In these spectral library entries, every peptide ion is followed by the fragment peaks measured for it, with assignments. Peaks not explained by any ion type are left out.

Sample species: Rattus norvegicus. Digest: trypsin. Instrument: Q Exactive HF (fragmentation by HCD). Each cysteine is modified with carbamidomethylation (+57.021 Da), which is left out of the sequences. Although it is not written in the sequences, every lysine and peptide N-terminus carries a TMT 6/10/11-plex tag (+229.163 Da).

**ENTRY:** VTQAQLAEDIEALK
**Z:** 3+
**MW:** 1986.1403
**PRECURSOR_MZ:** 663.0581
#MZ	intensity [%]	assignment
101.071	9.4	Q immonium
230.171	26.3	tag ion
316.114	16.2	int AED
376.276	100.0	y1
429.199	16.0	int LAED
489.360	58.6	y2
558.346	23.6	b3
560.398	64.3	y3
629.383	22.4	b4
689.442	62.8	y4
757.442	84.9	b5
802.528	9.6	y5
870.526	30.9	b6
917.554	11.0	y6
941.567	17.4	b7
1046.599	10.8	y7
1070.604	9.9	b8
1185.634	35.3	b9
//
Reliability: firm, 99%

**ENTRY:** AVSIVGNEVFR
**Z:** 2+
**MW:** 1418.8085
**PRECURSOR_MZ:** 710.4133
#MZ	intensity [%]	assignment
102.056	4.3	E immonium
112.088	4.1	R-NH3 immonium
120.081	11.8	F immonium
175.119	37.2	y1
230.171	100.0	tag ion
273.213	14.6	a1
301.208	30.4	b1
305.160	11.7	y2-NH3
372.283	7.0	a2
400.275	20.3	b2
421.254	20.1	y3
487.312	13.2	b3
600.399	17.6	b4
699.465	15.0	b5
701.417	35.4	precursor-H2O++
701.902	13.2	precursor-NH3++
721.367	7.8	y6
756.486	5.9	b6
820.433	8.7	y7
870.523	7.0	b7
933.521	6.4	y8
999.571	19.5	b8
1020.552	25.6	y9
1098.636	8.3	b9
1119.618	18.3	y10
1245.694	6.9	b10
//
Reliability: firm, 99%

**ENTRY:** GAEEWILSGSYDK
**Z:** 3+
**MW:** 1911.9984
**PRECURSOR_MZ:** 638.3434
#MZ	intensity [%]	assignment
102.055	7.9	E immonium
136.076	37.0	Y immonium
159.092	32.3	W immonium
173.128	4.9	int LS-CO
201.122	7.4	int LS
230.171	54.6	tag ion
376.276	100.0	y1
491.305	35.4	y2
616.315	54.1	b4
654.365	19.3	y3
741.393	14.1	y4
774.404	13.9	a5
798.418	22.1	y5
802.395	75.8	b5
867.434	6.5	y6-H2O
885.457	30.9	y6
915.479	38.3	b6
998.541	13.1	y7
//
Reliability: firm, 99%